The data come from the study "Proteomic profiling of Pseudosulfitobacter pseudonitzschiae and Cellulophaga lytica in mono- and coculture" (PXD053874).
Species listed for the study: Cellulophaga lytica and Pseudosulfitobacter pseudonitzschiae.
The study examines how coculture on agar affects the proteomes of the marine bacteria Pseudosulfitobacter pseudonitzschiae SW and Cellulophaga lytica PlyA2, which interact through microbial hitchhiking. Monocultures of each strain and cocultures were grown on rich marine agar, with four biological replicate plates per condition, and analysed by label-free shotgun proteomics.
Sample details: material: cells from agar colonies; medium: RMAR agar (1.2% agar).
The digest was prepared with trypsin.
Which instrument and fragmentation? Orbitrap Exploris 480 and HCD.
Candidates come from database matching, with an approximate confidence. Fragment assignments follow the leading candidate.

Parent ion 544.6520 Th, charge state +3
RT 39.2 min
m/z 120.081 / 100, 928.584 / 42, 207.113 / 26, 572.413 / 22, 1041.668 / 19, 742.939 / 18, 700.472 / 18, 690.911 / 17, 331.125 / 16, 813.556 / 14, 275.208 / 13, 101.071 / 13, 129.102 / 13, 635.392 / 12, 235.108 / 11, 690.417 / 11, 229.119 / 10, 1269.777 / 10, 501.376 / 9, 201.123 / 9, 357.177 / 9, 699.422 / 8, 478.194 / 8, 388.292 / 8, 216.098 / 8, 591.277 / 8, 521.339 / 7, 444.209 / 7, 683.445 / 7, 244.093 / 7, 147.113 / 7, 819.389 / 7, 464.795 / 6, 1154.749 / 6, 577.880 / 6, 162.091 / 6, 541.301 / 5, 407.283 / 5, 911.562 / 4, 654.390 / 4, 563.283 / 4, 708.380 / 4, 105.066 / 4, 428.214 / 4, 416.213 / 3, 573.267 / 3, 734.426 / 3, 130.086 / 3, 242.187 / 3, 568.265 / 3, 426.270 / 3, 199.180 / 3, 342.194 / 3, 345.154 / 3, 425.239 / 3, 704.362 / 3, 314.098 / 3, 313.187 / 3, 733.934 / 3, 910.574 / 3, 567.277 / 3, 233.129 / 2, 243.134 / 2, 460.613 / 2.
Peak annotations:
147.113 → y1+ +K
275.208 → y2+ +K
388.292 → y3+ +I
501.376 → y4+ +L
572.413 → y5+ +A
700.472 → y6+ +Q
813.556 → y7+ +L
407.283 → y7++
928.584 → y8+ +D
464.795 → y8++
1041.668 → y9+ +I
521.339 → y9++
1154.749 → y10+ +L
577.880 → y10++
1269.777 → y11+ +D
635.392 → y11++
699.422 → y12++ +Q
742.939 → y13++ +S
235.108 → b2+ +FS
478.194 → b4+ +QD
591.277 → b5+ +L
704.362 → b6+ +I
819.389 → b7+ +D
129.102 → y1-H2O+
130.086 → y1-NH3+
683.445 → y6-NH3+
910.574 → y8-H2O+
911.562 → y8-NH3+
690.417 → y12-H2O++
690.911 → y12-NH3++
733.934 → y13-H2O++
345.154 → b3-H2O+
573.267 → b5-H2O+
207.113 → a2+
563.283 → a5+
201.123 → int(DL-CO)
216.098 → int(SQ)
229.119 → int(DL)
242.187 → int(IK)
244.093 → int(QD)
313.187 → int(LQA)
331.125 → int(SQD)
357.177 → int(QDL)
426.270 → int(LQAL)
428.214 → int(DLQA)
444.209 → int(SQDL)
101.071 → Imm-Q
120.081 → Imm-F
Best hit: FSQDLIDLQALIKK
Confidence: 0.99
Elemental formula: C75H126N18O22
Theoretical neutral mass: 1630.9294 Da
Explained intensity: 91%
Source protein: Pyruvate kinase (Celly_1256, F0RGQ5)
Position in protein: 198-211
Taxon: Cellulophaga lytica
Observed mass: 1630.934 Da
Stretches of unproven order: none